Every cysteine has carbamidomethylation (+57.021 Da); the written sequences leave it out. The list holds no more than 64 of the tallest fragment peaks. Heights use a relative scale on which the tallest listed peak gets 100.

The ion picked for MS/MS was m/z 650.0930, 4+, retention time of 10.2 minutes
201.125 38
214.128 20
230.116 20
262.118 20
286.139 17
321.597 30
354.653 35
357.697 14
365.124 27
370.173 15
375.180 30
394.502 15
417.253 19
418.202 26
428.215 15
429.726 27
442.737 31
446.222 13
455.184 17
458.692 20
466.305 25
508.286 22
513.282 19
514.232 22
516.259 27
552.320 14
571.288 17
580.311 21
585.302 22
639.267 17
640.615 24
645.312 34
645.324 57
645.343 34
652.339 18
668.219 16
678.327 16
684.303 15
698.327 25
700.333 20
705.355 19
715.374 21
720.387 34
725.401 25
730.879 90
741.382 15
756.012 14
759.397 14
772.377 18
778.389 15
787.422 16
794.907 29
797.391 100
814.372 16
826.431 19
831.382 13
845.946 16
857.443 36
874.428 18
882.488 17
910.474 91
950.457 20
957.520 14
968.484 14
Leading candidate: VIHENFGIVEGLMTTVHATTATQK
Probability correct: 90%
Other contenders: none close
PTMs: none; Calculated mass: 2596.3319 Da; Backbone bonds with an ion: 7 of 23; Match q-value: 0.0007; Species: Acetivibrio thermocellus; Residues whose order the peaks leave open: V1-G7, E10-L12, M13-V16, A18-A21, T22-K24
Identified fragments:
286.139,int. VEG
571.288,y11-NH3++
645.324,y12++
720.387,y7
741.382,b21+++
794.907,y15++
797.391,b7
857.443,y8
910.474,b8

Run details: Sample species: Acetivibrio thermocellus DSM 2360. Experimental condition: strain: DSM 2360; material: secretome; medium: MTC medium with cellobiose. Enzyme: trypsin. The peptides were measured on timsTOF HT.